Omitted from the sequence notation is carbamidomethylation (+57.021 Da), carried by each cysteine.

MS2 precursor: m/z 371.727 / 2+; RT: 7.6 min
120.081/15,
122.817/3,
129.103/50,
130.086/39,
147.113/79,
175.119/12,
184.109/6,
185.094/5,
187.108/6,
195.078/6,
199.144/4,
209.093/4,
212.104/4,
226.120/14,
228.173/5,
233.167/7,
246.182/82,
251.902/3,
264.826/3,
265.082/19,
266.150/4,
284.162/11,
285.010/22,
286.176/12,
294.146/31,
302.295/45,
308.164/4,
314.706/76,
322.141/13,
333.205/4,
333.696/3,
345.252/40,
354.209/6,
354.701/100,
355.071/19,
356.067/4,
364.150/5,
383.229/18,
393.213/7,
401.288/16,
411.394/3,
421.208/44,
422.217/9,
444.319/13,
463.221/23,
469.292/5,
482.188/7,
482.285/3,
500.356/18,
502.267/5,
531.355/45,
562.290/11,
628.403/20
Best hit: NPSVVVK (confident, 99%)
Modified residues: none; Elemental formula: C33H59N9O10; Calculated monoisotopic mass: 741.4385 Da; Bond coverage: 6 of 6; Protein: Collagen alpha-3(VI) chain (COL6A3, P12111); Protein positions: 1150-1156; Species: Homo sapiens; Order not shown by the fragments: none
Identified fragments: 129.10 -> y1-H2O, 130.09 -> y1-NH3, 147.11 -> y1, 184.11 -> a2, 185.09 -> int. PS, 187.11 -> int. SV, 195.08 -> b2-NH3, 199.14 -> int. VV, 212.10 -> b2, 228.17 -> y2-H2O, 246.18 -> y2, 266.15 -> int. PSV-H2O, 284.16 -> int. PSV, 286.18 -> int. SVV, 314.71 -> y6²⁺, 345.25 -> y3, 383.23 -> int. PSVV, 444.32 -> y4, 531.36 -> y5, 628.40 -> y6

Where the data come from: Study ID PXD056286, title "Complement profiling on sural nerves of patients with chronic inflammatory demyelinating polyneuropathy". Sample from Homo sapiens. Sample conditions: material: sural nerve. Protease used: trypsin. Which instrument and fragmentation? Q Exactive HF and HCD.